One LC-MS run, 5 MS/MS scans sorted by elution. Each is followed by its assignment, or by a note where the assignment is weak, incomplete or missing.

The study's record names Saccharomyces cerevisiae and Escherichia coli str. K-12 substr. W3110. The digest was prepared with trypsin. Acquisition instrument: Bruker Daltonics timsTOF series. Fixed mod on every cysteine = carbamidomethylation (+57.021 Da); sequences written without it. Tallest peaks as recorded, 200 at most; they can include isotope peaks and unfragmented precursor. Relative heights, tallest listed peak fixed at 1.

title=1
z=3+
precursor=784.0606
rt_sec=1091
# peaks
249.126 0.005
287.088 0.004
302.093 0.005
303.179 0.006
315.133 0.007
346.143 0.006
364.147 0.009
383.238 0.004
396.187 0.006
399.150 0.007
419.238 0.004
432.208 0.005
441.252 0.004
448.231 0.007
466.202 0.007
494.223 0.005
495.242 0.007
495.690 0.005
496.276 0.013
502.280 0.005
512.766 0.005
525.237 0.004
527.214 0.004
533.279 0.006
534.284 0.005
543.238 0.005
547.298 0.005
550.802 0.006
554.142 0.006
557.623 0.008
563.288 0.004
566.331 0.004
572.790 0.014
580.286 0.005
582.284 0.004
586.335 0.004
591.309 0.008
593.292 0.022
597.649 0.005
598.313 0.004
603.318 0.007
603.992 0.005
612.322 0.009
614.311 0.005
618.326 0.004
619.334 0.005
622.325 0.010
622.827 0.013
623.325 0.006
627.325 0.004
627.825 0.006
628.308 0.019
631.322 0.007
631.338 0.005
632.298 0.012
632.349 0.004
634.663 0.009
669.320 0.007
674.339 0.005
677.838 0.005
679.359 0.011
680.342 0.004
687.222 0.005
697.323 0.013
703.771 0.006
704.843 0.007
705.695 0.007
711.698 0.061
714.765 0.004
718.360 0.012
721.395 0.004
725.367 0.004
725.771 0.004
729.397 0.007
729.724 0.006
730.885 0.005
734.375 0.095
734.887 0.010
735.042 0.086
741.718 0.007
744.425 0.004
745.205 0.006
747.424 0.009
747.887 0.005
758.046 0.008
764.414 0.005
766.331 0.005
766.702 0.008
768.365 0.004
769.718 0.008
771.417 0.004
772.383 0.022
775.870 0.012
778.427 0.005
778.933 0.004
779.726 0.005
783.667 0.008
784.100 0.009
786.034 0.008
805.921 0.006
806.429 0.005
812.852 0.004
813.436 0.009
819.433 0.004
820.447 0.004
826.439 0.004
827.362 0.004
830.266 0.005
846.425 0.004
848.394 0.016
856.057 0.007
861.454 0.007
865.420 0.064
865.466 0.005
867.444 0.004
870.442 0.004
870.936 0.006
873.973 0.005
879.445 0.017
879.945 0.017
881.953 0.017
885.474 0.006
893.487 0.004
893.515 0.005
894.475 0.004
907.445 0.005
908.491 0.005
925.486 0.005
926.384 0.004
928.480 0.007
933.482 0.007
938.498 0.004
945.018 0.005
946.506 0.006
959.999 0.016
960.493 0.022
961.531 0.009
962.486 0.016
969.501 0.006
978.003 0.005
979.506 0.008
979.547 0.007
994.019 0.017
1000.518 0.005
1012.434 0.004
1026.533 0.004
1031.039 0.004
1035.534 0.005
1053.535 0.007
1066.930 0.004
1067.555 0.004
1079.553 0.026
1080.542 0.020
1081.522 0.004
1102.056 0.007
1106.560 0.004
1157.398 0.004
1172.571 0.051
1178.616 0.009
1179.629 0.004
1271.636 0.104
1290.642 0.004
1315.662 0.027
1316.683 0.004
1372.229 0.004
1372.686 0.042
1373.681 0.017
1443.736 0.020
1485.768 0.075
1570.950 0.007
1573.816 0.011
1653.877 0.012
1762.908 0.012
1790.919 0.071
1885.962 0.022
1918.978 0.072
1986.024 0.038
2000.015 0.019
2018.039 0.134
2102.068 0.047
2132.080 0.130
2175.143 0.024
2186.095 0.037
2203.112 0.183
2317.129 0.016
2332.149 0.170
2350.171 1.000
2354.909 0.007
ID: M(ox)IIRYGGGNHGVAEYLENGRK, 0.90
Molecular formula: C101H160N32O31S | Calculated monoisotopic mass: 2349.1648 Da | Bonds covered: 7 of 20 | Observed mass: 2349.160 Da
Ion assignments:
2350.171	p
2203.112	y20
1271.636	b12
865.420	b16-H2O++
1172.571	b11
1372.686	y12
2186.095	b20-H2O
1079.553	y9
772.383	y14++
1373.681	y12 isotope
1178.616	y10
1102.056	y20++
861.454	y7-H2O
603.318	y5
627.825	b12-H2O++ isotope
677.838	y12-H2O++
1179.629	y10 isotope
846.425	b8-H2O
627.325	b12-H2O++
618.326	y11++

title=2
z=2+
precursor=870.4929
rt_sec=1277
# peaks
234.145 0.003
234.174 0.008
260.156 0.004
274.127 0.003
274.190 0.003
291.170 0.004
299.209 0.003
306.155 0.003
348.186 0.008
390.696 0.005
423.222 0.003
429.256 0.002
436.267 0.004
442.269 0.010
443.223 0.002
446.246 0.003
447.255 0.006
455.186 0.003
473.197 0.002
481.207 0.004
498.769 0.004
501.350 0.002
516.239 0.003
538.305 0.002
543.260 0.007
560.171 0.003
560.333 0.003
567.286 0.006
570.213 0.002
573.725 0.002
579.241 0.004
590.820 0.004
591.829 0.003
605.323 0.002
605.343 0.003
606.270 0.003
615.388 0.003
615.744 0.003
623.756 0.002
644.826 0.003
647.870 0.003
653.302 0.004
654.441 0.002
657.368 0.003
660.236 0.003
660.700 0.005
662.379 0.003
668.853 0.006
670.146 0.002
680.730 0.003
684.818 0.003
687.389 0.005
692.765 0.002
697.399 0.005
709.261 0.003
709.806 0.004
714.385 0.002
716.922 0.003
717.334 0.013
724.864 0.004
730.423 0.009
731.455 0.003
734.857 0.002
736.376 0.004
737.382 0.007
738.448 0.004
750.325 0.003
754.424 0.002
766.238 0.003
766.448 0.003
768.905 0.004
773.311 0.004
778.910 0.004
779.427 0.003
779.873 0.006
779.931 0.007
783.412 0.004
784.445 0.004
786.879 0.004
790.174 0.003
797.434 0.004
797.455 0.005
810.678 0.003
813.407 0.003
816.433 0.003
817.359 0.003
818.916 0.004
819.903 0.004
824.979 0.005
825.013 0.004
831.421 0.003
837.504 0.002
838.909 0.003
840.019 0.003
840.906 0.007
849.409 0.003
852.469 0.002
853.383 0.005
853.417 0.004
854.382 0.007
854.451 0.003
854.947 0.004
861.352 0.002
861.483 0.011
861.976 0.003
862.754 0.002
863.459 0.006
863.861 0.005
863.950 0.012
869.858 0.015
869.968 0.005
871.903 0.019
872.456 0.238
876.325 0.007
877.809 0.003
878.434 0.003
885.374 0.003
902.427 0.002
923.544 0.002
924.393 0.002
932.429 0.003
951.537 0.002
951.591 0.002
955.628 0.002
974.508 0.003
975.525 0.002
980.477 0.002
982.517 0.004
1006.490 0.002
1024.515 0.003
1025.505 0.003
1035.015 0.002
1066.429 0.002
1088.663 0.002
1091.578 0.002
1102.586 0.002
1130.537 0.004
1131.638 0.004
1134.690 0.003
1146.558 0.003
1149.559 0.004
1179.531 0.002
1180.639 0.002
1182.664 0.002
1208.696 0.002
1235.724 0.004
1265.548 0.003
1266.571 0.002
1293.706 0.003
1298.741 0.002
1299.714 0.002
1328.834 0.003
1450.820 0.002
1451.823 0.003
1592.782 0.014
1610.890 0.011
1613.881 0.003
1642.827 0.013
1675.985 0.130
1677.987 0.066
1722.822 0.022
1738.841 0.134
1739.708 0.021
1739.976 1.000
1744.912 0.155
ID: ALKEPARPM(ox)VAIVGGSK, 0.60; alternatively none of these, 0.40
Observed mass: 1738.971 Da
Ion assignments:
1739.976	p
861.483	p-H2O++
442.269	b4
348.186	y4
447.255	y5
590.820	b11++
291.170	y3
797.434	b16++
234.145	y2
560.333	y6
766.448	b7
1180.639	b11
714.385	y14++
1298.741	y13

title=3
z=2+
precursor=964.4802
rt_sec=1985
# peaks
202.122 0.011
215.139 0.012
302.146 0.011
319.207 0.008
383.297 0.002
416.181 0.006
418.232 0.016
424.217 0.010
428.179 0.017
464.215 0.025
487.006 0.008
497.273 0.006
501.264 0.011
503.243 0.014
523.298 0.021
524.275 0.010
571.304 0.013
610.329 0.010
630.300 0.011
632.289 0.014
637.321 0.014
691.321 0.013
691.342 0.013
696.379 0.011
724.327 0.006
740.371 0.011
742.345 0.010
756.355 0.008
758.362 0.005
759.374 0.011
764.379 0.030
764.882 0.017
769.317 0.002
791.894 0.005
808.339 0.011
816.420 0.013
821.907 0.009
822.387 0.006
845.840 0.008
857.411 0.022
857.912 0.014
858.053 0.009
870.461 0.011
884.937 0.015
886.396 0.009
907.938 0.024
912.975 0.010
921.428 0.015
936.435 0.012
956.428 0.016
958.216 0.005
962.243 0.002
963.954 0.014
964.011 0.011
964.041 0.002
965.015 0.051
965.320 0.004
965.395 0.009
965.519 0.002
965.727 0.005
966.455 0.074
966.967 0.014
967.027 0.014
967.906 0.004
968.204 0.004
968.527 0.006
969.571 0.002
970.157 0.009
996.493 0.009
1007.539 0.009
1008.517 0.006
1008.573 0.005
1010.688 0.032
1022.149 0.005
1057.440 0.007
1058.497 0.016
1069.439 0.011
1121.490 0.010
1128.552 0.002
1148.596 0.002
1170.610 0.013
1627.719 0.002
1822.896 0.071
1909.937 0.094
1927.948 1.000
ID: LTADQTQYHFLSGFTAK, 0.90
Molecular formula: C88H130N22O27 | Calculated monoisotopic mass: 1926.9476 Da | Bonds covered: 9 of 16 | Observed mass: 1926.946 Da
Ion assignments:
1927.948	p
764.379	y13++
907.938	y16++
857.411	y15++
764.882	y13++ isotope
1058.497	b9
921.428	b8
857.912	y15++ isotope
1170.610	y10
691.342	y12-H2O++
215.139	b2
740.371	b7-H2O
630.300	b6
870.461	y8
610.329	y6
821.907	y14++
1007.539	y9
758.362	b7

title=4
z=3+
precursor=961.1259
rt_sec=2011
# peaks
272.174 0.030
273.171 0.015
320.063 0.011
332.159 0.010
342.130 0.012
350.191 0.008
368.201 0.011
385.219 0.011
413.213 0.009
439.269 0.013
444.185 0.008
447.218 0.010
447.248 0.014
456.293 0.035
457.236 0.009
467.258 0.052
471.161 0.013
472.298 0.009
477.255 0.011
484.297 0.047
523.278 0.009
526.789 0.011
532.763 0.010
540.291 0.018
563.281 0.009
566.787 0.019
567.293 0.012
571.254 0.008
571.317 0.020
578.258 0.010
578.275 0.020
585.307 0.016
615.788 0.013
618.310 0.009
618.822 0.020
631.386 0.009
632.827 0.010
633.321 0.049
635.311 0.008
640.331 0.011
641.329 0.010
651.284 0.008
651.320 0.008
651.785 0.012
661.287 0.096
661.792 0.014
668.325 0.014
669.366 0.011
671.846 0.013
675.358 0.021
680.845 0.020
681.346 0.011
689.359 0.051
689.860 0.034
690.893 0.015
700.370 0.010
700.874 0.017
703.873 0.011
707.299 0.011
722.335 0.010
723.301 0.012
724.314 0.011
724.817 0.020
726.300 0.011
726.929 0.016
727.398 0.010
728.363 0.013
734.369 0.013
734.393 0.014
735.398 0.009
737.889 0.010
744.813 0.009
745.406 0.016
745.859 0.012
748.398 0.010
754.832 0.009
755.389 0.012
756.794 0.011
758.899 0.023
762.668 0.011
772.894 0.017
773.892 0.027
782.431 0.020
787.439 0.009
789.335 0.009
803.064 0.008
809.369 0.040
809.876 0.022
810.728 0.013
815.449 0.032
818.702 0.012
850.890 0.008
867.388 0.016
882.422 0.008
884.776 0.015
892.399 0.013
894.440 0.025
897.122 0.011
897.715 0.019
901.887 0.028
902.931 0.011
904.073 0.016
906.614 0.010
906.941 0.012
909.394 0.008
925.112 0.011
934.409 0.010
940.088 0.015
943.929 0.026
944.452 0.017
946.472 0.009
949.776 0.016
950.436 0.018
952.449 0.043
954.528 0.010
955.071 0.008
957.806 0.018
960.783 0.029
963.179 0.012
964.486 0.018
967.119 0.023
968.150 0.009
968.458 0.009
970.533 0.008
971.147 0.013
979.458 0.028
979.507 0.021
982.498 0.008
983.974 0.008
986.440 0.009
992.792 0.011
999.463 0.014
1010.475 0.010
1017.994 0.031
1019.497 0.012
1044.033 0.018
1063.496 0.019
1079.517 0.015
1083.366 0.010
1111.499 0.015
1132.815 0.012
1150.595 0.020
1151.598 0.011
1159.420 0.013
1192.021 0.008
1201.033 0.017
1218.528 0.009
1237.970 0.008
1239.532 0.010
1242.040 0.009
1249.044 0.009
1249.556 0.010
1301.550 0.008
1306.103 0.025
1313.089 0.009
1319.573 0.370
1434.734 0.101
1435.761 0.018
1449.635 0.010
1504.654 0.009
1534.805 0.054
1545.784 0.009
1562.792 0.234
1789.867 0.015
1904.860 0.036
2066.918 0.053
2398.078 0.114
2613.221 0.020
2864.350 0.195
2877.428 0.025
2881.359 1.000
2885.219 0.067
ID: QKGAVPYAYTANLGQPDEEDYDAIPR, 0.90
Molecular formula: C127H189N33O44 | Calculated monoisotopic mass: 2880.3566 Da | Bonds covered: 15 of 25 | Observed mass: 2880.356 Da
Ion assignments:
2881.359	p
1319.573	y11
1562.792	b15
2398.078	y21
1434.734	b14
1534.805	a15
2066.918	y18
467.258	b5-NH3
689.359	b13++
484.297	b5
952.449	b18++
809.369	y14++
456.293	y4
689.860	b13++ isotope
815.449	b8
272.174	y2
943.929	y17-NH3++
809.876	y14++ isotope
1150.595	b11
571.317	y5
680.845	b13-NH3++
566.787	b11-H2O++
772.894	b15-H2O++
734.393	y6
439.269	y4-NH3
651.785	y11-NH3++
342.130	int(PDE)
567.293	b11-H2O++ isotope
385.219	b4
724.314	y12++
681.346	b13-NH3++ isotope
1151.598	b11 isotope
332.159	int(PYA)
632.827	b12++
1249.556	b23++ isotope
1504.654	y13
413.213	int(NLGQ)
1249.044	b23++
735.398	y6 isotope
1313.089	y24++
1545.784	b15-NH3
787.439	a8
651.284	y11-H2O++
1301.550	y11-H2O

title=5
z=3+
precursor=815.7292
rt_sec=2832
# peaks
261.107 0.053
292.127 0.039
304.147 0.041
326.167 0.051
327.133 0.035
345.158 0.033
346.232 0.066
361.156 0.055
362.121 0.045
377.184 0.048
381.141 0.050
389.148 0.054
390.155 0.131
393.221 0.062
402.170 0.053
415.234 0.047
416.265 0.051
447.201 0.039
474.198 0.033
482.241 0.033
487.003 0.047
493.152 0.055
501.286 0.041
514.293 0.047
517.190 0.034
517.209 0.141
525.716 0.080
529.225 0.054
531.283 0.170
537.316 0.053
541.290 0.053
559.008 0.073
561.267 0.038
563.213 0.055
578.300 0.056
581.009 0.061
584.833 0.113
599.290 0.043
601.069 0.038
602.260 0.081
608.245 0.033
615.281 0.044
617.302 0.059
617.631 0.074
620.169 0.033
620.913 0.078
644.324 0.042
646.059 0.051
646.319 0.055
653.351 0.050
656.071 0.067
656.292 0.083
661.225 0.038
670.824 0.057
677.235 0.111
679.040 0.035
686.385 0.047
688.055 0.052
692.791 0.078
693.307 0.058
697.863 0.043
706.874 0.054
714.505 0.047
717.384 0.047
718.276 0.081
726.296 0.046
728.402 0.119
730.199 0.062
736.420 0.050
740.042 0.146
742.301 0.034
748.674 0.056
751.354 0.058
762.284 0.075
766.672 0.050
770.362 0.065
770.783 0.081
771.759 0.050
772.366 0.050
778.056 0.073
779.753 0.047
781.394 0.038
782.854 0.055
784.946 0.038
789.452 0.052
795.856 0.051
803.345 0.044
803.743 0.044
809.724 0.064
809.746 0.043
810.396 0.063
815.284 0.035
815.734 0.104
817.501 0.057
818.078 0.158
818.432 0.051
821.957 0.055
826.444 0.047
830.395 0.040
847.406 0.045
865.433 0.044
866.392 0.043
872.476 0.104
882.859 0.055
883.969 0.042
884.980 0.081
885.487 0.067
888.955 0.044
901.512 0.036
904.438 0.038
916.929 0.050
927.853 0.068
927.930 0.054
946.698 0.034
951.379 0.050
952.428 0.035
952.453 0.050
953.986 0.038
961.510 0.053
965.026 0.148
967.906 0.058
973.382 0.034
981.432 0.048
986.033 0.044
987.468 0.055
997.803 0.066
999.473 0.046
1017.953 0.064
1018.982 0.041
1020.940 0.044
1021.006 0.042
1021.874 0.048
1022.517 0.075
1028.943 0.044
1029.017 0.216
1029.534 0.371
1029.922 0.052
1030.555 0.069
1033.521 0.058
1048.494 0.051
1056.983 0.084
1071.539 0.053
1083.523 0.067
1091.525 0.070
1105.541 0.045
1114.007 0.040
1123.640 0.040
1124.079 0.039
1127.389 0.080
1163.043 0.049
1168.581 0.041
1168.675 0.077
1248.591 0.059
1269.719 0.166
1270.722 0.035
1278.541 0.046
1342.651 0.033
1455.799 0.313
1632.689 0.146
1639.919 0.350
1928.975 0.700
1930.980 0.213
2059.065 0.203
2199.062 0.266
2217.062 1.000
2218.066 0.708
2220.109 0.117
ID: DICQCEALWTPAKIIDDAVAR, 0.99
Molecular formula: C105H169N29O34S2 | Calculated monoisotopic mass: 2444.1828 Da | Bonds covered: 13 of 20 | Observed mass: 2444.166 Da
Ion assignments:
2217.062	y19
2218.066	y19 isotope
1928.975	y17
1639.919	y15
1455.799	y13
2199.062	y19-H2O
1029.017	y18++
531.283	y5
1269.719	y12
517.209	b4
728.402	y13++
584.833	y11++
677.235	b5
815.734	p+++
872.476	y8
884.980	y16++
1168.675	y11
1091.525	b19-H2O++
885.487	y16++ isotope
809.724	p-H2O+++
646.319	y6
361.156	a3
389.148	b3
416.265	y4
784.946	y14++
1270.722	y12 isotope
973.382	b8-NH3
474.198	int(CEAL)